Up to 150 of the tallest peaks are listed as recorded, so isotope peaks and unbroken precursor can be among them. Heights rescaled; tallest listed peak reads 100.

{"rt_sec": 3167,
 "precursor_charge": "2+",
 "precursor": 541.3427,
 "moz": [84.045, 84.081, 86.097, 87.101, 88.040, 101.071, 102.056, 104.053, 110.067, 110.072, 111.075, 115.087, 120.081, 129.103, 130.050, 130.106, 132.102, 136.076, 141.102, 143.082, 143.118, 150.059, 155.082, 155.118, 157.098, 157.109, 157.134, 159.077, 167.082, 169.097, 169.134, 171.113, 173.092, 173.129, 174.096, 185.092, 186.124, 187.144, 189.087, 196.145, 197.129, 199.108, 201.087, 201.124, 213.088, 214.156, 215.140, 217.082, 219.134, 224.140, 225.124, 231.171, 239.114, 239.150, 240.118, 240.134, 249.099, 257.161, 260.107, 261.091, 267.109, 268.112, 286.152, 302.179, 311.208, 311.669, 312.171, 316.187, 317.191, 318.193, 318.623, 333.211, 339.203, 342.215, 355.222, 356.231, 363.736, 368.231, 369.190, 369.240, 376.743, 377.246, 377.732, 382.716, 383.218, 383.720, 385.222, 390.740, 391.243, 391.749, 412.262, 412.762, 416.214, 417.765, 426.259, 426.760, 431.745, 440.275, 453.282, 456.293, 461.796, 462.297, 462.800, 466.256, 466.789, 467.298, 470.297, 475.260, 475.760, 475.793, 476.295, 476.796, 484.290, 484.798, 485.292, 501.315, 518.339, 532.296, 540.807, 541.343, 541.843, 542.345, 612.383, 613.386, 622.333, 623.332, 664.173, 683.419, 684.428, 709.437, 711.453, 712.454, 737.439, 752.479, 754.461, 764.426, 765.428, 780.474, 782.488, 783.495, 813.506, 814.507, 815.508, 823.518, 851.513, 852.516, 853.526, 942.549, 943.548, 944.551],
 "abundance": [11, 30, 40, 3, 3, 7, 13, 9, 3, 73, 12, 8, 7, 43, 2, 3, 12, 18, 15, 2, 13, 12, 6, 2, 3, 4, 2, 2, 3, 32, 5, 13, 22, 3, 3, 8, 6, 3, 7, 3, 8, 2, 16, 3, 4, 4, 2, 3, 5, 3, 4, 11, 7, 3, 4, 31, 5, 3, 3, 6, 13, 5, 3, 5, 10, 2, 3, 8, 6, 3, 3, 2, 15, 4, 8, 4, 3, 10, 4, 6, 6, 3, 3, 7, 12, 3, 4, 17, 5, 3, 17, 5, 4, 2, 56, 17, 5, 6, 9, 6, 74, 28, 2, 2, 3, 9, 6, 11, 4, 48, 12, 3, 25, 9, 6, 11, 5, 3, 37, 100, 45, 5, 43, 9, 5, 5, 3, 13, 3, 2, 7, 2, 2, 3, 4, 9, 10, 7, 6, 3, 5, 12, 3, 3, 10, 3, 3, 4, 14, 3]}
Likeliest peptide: REVVKPAAVL
Certainty: 99%
Modified residues: none
Formula: C49H88N14O13
Matched intensity: 41%
Observed mass: 1080.671 Da
Order not shown by the fragments: R1-E2
Identified fragments: y1+ at 132.102, y2+ at 231.171, y5+ at 470.297, b2+ at 286.152, b3+ at 385.222, b4+ at 484.290, b5+ at 612.383, b6+ at 709.437, b6++ at 355.222, b7+ at 780.474, b7++ at 390.740, b8+ at 851.513, b8++ at 426.259, b9++ at 475.793, b9-H2O++ at 466.789, a4+ at 456.293, a7+ at 752.479, a8+ at 823.518, parent++ at 541.343, int(PAA) at 240.134, int(PAAV) at 339.203, int(KPAA) at 368.231, immonium E-H2O at 84.045, immonium K-NH3 at 84.081, immonium L/I at 86.097, immonium E at 102.056, immonium L/I 13C at 87.101, b7++ 13C at 391.243, b8++ 13C at 426.760, b9++ 13C at 476.295, b9++ 13C2 at 476.796, b4+ 13C at 485.292, parent++ 13C at 541.843, parent++ 13C2 at 542.345, b5+ 13C at 613.386, b8+ 13C at 852.516, b8+ 13C2 at 853.526

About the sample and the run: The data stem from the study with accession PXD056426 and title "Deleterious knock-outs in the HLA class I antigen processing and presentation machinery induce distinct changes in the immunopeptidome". Origin (species): Homo sapiens. Sample conditions: strain: HAP1; material: cultured cells; extract: HLA class I immunopeptides (W6/32 immunoprecipitation). There was no protease digestion in this experiment. MS2 spectra: HCD, acquired on Q Exactive HF.